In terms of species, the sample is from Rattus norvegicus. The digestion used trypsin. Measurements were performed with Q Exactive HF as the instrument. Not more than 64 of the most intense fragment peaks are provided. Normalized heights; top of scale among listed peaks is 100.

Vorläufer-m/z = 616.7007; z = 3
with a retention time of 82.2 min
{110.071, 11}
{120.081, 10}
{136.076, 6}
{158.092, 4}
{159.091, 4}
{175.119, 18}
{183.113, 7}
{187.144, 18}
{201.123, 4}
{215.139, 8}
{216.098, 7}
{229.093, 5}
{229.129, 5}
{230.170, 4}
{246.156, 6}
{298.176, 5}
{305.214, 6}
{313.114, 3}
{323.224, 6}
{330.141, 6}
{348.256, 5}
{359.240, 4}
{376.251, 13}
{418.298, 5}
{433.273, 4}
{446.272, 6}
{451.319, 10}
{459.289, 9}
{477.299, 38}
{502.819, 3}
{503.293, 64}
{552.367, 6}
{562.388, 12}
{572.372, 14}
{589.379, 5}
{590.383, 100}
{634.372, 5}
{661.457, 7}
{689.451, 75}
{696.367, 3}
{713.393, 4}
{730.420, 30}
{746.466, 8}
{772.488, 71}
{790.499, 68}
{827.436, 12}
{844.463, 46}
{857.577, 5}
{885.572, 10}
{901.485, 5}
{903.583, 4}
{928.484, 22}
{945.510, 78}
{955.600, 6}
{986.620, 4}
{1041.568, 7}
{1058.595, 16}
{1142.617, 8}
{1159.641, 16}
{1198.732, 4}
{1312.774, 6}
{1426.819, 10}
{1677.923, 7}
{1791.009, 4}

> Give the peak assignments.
[(158.092, "y1-NH3"), (175.119, "y1"), (183.113, "int(VT-H2O)"), (187.144, "int(TL-CO)"), (201.123, "int(VT)"), (215.139, "int(TL)"), (216.098, "int(TN)"), (229.093, "int(NN)"), (229.129, "y2-NH3"), (246.156, "y2"), (305.214, "whole tag"), (330.141, "int(TNN)"), (348.256, "a1"), (359.240, "y3"), (376.251, "b1"), (446.272, "y4"), (459.289, "b2-H2O"), (477.299, "b2"), (503.293, "y5"), (562.388, "a3"), (572.372, "b3-H2O"), (590.383, "b3"), (661.457, "a4"), (689.451, "b4"), (713.393, "y7-NH3"), (730.420, "y7"), (772.488, "b5-H2O"), (790.499, "b5"), (827.436, "y8-NH3"), (844.463, "y8"), (885.572, "b6-H2O"), (903.583, "b6"), (928.484, "y9-NH3"), (945.510, "y9"), (986.620, "b7-H2O"), (1041.568, "y10-NH3"), (1058.595, "y10"), (1142.617, "y11-NH3"), (1159.641, "y11")]

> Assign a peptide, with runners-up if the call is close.
(+304.21)-ATLVTITNNIGSIAR
Match confidence: very strong
Runners-up: n/a